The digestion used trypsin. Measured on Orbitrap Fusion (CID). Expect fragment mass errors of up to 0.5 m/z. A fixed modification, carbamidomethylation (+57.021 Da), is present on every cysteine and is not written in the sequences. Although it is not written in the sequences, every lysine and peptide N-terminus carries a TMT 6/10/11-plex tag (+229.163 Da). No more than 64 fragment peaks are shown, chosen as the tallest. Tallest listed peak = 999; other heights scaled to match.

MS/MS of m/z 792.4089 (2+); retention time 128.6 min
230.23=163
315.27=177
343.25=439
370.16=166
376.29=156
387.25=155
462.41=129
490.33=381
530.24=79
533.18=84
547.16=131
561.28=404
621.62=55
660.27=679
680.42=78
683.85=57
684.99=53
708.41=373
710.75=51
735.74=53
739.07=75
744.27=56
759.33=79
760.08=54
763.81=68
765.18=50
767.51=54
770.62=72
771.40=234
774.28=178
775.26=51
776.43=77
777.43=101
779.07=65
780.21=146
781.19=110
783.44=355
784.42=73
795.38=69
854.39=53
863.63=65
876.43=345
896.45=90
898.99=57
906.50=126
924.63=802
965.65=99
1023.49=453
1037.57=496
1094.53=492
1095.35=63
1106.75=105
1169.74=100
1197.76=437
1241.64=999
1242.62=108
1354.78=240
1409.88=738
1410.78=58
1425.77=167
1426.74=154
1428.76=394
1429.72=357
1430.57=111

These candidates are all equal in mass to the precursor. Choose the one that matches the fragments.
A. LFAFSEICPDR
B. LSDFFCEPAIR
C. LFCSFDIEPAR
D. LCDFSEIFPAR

A, LFAFSEICPDR. Matches among the b and y ions: 17 for A, 4 for B, 6 for C and 7 for D.

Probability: 0.99
Interpreted peaks: a1 (315.27), b1 (343.25), y3-17 (370.16), y3 (387.25), a2 (462.41), b2 (490.33), y4-17 (530.24), y4 (547.16), b3 (561.28), y5 (660.27), a4 (680.42), b4 (708.41), a5 (767.51), y6-18 (771.40), b5-18 (777.43), parent-18(2+) (783.44), b5 (795.38), y7 (876.43), b6-18 (906.50), b6 (924.63), y8 (1023.49), b7 (1037.57), y9 (1094.53), y9 M+1 (1095.35), b8 (1197.76), y10 (1241.64), y10 M+1 (1242.62)